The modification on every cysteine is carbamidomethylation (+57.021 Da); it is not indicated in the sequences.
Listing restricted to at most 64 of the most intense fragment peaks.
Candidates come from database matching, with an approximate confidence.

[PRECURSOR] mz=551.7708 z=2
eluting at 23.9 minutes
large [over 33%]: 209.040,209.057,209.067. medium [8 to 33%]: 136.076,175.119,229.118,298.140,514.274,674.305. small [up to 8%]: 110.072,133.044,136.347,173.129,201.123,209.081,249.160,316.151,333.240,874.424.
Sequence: IDSICPANGR, 99%
Modified residues: only the fixed ones
Elemental formula: C44H75N15O16S
Calculated mass: 1101.5237 Da
Precursor mass error: +3.0 ppm
Bonds covered: 5 of 9
Measured neutral mass: 1101.527 Da
Labelled peaks: immonium C(cam) (133.044), y1+ (175.119), a2+ (201.123), b2+ (229.118), b3-H2O+ (298.140), b3+ (316.151), y5+ (514.274), y6+ (674.305), y8+ (874.424)

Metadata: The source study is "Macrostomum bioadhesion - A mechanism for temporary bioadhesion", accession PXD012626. Origin (species): Macrostomum lignano. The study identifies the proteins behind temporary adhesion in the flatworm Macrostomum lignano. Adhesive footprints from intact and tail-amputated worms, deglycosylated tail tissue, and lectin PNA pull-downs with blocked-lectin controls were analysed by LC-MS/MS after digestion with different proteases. Sample conditions: strain: DV1; material: tail tissue; extract: deglycosylated. The digesting enzyme was trypsin. Instrument: Q Exactive; fragmentation: HCD.